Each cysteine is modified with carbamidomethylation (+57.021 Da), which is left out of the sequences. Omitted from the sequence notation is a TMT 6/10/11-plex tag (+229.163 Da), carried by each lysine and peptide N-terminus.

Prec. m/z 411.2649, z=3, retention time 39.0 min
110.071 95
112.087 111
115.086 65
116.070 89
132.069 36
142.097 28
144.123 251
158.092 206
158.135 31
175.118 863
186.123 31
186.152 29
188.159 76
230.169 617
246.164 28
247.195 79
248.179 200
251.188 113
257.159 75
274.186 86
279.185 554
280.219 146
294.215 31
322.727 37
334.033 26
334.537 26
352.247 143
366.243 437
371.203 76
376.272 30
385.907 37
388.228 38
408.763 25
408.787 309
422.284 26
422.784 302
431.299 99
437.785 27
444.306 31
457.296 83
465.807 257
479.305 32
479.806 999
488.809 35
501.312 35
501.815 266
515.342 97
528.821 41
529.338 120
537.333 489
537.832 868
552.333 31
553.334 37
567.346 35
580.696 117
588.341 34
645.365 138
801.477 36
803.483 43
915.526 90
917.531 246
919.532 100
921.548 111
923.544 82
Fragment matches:
* 175.12 = y1 +R
* 274.19 = y2 +V
* 388.23 = y3 +N
* 501.31 = y4 +L
* 588.34 = y5 +S
* 645.37 = y6 +G
* 294.22 = b1²⁺ +K
* 322.73 = b2²⁺ +G
* 366.24 = b3²⁺ +S
* 422.78 = b4²⁺ +L
* 479.81 = b5²⁺ +N
* 529.34 = b6²⁺ +V
* 158.09 = y1-NH3
* 257.16 = y2-NH3
* 371.20 = y3-NH3
* 112.09 = immonium R-NH3
* 230.17 = cleaved tag
Call: KGSLNVR
ID confidence: confident
Runners-up: nothing close
Modified residues: only the fixed ones
Cleavages seen: 6 of 6
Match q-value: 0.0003

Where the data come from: The biological material was derived from Mus musculus. Streptavidin pull-down of p110δ-AviTag or control from lysates; in-gel trypsin digestion; TMT10plex labelling; high-pH reversed-phase fractionation; nLC-MS/MS on Q Exactive Plus with HCD. The sample: material: CD4+ T cell blasts; extract: streptavidin affinity purification; mixed: p110δ-AviTag vs control pull-down, unstimulated vs TCR-stimulated. enzyme=trypsin. Acquisition details: instrument Q Exactive Plus, fragmentation HCD.